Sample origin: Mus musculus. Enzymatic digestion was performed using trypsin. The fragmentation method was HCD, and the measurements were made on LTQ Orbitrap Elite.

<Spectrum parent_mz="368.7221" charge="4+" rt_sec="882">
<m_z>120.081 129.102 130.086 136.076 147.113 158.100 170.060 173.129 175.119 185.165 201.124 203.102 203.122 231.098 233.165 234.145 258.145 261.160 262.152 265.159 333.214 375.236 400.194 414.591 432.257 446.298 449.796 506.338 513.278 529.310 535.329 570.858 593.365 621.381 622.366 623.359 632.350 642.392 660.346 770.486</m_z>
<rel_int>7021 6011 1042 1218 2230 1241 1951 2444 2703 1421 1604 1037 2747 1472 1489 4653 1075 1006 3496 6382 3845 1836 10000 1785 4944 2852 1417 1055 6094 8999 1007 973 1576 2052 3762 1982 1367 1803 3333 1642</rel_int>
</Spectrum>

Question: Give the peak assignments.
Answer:
- y1, 175.119
- a2, 203.122
- int GIS, 258.145
- y2, 262.152
- y5++, 265.159
- y3, 375.236
- y11+++, 414.591
- y4, 432.257
- y8++, 449.796
- y9++, 506.338
- y5, 529.310
- y10++, 570.858
- y11++, 621.381
- y6, 642.392
- y7, 770.486

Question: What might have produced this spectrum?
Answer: MVTEIKKIPGISR (almost certain)

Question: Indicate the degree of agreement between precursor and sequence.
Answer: +0.1 ppm, based on a calculated m/z of 368.7221.

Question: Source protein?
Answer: GMP synthase [glutamine-hydrolyzing] (Gmps, Q3THK7), residues 665 to 677.

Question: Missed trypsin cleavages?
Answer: It contains 2, located after K6 and K7.